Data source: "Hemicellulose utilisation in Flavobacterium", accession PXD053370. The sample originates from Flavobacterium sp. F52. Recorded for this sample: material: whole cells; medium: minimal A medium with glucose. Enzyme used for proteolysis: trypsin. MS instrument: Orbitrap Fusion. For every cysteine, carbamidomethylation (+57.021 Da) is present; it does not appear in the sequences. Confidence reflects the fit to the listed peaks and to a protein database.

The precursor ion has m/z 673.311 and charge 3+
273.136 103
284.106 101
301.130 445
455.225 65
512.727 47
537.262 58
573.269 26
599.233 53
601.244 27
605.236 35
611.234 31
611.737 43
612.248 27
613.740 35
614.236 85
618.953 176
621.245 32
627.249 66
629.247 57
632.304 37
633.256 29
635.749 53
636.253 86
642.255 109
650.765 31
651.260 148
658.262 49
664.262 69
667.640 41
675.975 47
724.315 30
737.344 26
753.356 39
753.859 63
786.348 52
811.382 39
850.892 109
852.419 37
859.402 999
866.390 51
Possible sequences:
* YHPDKNPGDKEAEENFK 90%
PTMs: none; Backbone bonds with an ion: 7 of 16; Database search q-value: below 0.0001; Observed mass: 2016.911 Da
Peak labels:
273.136 103 a(2)
284.106 101 ?
301.130 445 b(2)
455.225 65 internal PDKN
512.727 47 b(9) 2+
537.262 58 y(4)
573.269 26 y(15) 3+
599.233 53 ?
601.244 27 ?
605.236 35 ?
611.234 31 ?
611.737 43 ?
612.248 27 ?
613.740 35 ?
614.236 85 ?
618.953 176 ?
621.245 32 ?
627.249 66 ?
629.247 57 ?
632.304 37 y(11) 2+
633.256 29 ?
635.749 53 ?
636.253 86 ?
642.255 109 ?
650.765 31 ?
651.260 148 ?
658.262 49 ?
664.262 69 ?
667.640 41 precursor-NH3 3+
675.975 47 ?
724.315 30 ?
737.344 26 y(6)
753.356 39 y(13) 2+
753.859 63 y(13) 2+ 13C
786.348 52 ?
811.382 39 ?
850.892 109 y(15)-NH3 2+
852.419 37 ?
859.402 999 y(15) 2+
866.390 51 y(7)